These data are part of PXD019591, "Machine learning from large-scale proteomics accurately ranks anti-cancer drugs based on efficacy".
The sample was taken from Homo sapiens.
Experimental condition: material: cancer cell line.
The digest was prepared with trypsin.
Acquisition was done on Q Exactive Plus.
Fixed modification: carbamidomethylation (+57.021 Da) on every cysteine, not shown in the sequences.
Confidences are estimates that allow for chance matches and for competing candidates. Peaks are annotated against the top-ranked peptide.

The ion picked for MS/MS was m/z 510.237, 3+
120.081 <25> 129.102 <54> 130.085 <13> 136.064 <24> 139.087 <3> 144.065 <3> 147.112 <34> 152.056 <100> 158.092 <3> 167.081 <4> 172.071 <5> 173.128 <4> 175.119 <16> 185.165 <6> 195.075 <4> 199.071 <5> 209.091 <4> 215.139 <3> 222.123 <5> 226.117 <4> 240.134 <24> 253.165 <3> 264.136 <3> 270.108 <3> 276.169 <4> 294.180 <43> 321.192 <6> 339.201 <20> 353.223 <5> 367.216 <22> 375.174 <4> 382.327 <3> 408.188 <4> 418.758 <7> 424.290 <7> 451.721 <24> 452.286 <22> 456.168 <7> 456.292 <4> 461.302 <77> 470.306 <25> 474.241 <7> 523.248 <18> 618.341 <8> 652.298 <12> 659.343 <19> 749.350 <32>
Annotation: 120.081 = imm. F, 129.102 = y1-18, 130.085 = y1-17, 147.112 = y1, 240.134 = b2-18, 276.169 = y2-18, 294.180 = y2, 339.201 = b3-18, 375.174 = y6^2, 452.286 = b4-18, 456.168 = int PEND, 470.306 = b4, 523.248 = y4, 652.298 = y5, 749.350 = y6
Best candidate: EKVIET(+79.97)PENDFK
Posterior probability: 99%
Mods: phosphorylation on T6 | Cleavages seen: 6 of 11 | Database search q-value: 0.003 | From protein: Nuclear speckle splicing regulatory protein 1 (NSRP1, Q9H0G5) | Location: 270-281 | Organism: Homo sapiens | Residues the ladder does not order: E1-I4, E5-T6, N9-D10